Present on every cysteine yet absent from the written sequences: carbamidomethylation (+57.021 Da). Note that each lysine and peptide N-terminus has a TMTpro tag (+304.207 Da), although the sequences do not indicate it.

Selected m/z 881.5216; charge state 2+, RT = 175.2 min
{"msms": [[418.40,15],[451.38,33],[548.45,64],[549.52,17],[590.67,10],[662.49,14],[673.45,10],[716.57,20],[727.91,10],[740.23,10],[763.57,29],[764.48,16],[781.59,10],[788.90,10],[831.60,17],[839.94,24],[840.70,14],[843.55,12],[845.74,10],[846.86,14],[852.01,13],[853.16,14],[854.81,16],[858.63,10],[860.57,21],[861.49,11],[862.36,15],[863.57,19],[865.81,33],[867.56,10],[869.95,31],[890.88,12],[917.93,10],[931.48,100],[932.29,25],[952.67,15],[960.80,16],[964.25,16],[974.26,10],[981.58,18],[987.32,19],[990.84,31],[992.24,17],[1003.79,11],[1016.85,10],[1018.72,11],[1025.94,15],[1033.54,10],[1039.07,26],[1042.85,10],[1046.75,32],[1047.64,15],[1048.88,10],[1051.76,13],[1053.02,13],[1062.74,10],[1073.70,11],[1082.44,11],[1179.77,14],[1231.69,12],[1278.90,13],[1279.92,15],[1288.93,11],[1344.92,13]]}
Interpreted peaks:
1046.75 → b7
716.57 → y6
831.60 → y7
1047.64 → b7 M+1
418.40 → b1
1344.92 → y12
1231.69 → y11
1288.93 → b9
1073.70 → y9
Plausible peptides:
  LLSALEDLEVLSR: 99%
PTMs: only the fixed ones | Molecular formula: C72[13C]7H137N17[15N]2O25 | Calculated monoisotopic mass: 1761.0209 Da | Precursor mass error: +4.4 ppm | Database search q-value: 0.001 | Protein's organism: Homo sapiens | Observed mass: 1761.029 Da

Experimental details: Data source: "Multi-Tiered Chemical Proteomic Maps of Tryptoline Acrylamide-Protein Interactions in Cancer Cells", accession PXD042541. Origin (species): Homo sapiens. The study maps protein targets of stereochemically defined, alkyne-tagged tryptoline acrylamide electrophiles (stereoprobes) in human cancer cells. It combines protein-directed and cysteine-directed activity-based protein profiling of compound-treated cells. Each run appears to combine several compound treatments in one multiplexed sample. Human cancer cells treated with alkynylated stereoprobes; labelled proteins enriched and analysed by multiplexed chemoproteomic LC-MS/MS on Orbitrap Fusion/Eclipse. Conditions of this sample: strain: Ramos; material: cells. The protease used was trypsin. Fragmented by CID. Low-resolution MS/MS; allow 0.5 m/z on fragment masses.